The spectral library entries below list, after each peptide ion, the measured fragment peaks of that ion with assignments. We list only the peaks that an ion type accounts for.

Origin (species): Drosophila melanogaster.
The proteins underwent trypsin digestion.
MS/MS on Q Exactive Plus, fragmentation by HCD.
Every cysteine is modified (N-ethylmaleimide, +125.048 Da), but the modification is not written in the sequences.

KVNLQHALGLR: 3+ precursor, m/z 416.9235
101.072 ; intensité 211 [imm. Q]
110.072 ; intensité 676 [imm. H]
175.119 ; intensité 491 [y1]
211.144 ; intensité 433 [b2-NH3]
288.203 ; intensité 167 [y2]
333.706 ; intensité 143 [y6^2]
345.225 ; intensité 999 [y3]
411.248 ; intensité 354 [precursor-NH3^3]
458.309 ; intensité 917 [y4]
511.299 ; intensité 239 [y9^2]
529.347 ; intensité 343 [y5]
560.833 ; intensité 217 [y10^2]
666.405 ; intensité 174 [y6]
Chance of being right: 0.99

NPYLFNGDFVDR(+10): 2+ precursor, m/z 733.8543
120.082 ; intensité 186 [imm. F]
136.077 ; intensité 428 [imm. Y]
184.108 ; intensité 123 [a2]
185.127 ; intensité 273 [y1]
195.077 ; intensité 88 [b2-NH3]
212.103 ; intensité 239 [b2]
233.129 ; intensité 153 [internal-PY-CO]
249.160 ; intensité 146 [internal-YL-CO]
261.124 ; intensité 138 [internal-PY]
277.155 ; intensité 81 [internal-YL]
300.154 ; intensité 67 [y2]
357.156 ; intensité 145 [b3-H2O]
358.140 ; intensité 290 [b3-NH3]
374.208 ; intensité 80 [internal-PYL]
375.167 ; intensité 532 [b3]
471.224 ; intensité 142 [b4-NH3]
488.251 ; intensité 152 [b4]
546.291 ; intensité 172 [y4]
676.830 ; intensité 230 [y11^2]
718.340 ; intensité 259 [y6]
724.848 ; intensité 84 [precursor-H2O^2]
832.382 ; intensité 453 [y7]
962.427 ; intensité 71 [y8-NH3]
979.451 ; intensité 999 [y8]
1092.536 ; intensité 587 [y9]
1255.599 ; intensité 210 [y10]
Chance of being right: 0.99

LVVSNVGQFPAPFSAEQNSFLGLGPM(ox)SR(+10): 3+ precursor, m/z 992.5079
213.160 ; intensité 100 [b2]
272.159 ; intensité 56 [y2]
301.151 ; intensité 43 [internal-VSN]
312.228 ; intensité 47 [b3]
452.250 ; intensité 64 [y4-CH4SO]
495.293 ; intensité 48 [b5-H2O]
496.274 ; intensité 37 [b5-NH3]
509.271 ; intensité 195 [y5-CH4SO]
513.304 ; intensité 116 [b5]
516.248 ; intensité 262 [y4]
532.241 ; intensité 54 [internal-PFSAE]
573.269 ; intensité 999 [y5]
595.345 ; intensité 84 [b6-NH3]
612.372 ; intensité 179 [b6]
660.299 ; intensité 52 [internal-PFSAEQ]
679.377 ; intensité 169 [y7-CH4SO]
686.355 ; intensité 168 [y6]
743.375 ; intensité 804 [y7]
780.426 ; intensité 88 [b8-NH3]
792.461 ; intensité 72 [y8-CH4SO]
797.453 ; intensité 124 [b8]
856.460 ; intensité 358 [y8]
923.941 ; intensité 63 [y17-NH3^2]
926.511 ; intensité 53 [b9-H2O]
927.497 ; intensité 176 [b9-NH3]
932.451 ; intensité 162 [y17^2]
939.528 ; intensité 42 [y9-CH4SO]
944.522 ; intensité 310 [b9]
1003.527 ; intensité 172 [y9]
1007.984 ; intensité 49 [y19-NH3^2]
1016.495 ; intensité 131 [y19^2]
1026.565 ; intensité 40 [y10-CH4SO]
1081.520 ; intensité 41 [y20-NH3^2]
1090.032 ; intensité 89 [y20^2]
1090.554 ; intensité 230 [y10]
1095.586 ; intensité 54 [b11-NH3]
1112.611 ; intensité 207 [b11]
1140.607 ; intensité 46 [y11-CH4SO]
1204.602 ; intensité 193 [y11]
1332.661 ; intensité 102 [y12]
1356.735 ; intensité 55 [b13]
1461.704 ; intensité 75 [y13]
1532.735 ; intensité 39 [y14]
Chance of being right: 0.99

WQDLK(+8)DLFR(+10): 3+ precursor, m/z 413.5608
86.097 ; intensité 337 [imm. L/I]
101.071 ; intensité 30 [imm. Q]
120.081 ; intensité 66 [imm. F]
159.092 ; intensité 711 [imm. W]
185.127 ; intensité 164 [y1]
244.093 ; intensité 64 [internal-QD]
250.201 ; intensité 77 [internal-LK(+8)]
298.119 ; intensité 85 [b2-NH3]
315.145 ; intensité 33 [b2]
332.196 ; intensité 214 [y2]
348.712 ; intensité 244 [y5^2]
405.254 ; intensité 495 [y6^2]
407.885 ; intensité 212 [precursor-NH3^3]
430.172 ; intensité 80 [b3]
445.280 ; intensité 343 [y3]
462.767 ; intensité 117 [y7^2]
517.791 ; intensité 396 [y8-H2O^2]
518.284 ; intensité 936 [y8-NH3^2]
526.797 ; intensité 172 [y8^2]
560.307 ; intensité 999 [y4]
696.416 ; intensité 222 [y5]
809.501 ; intensité 88 [y6]
Chance of being right: 0.99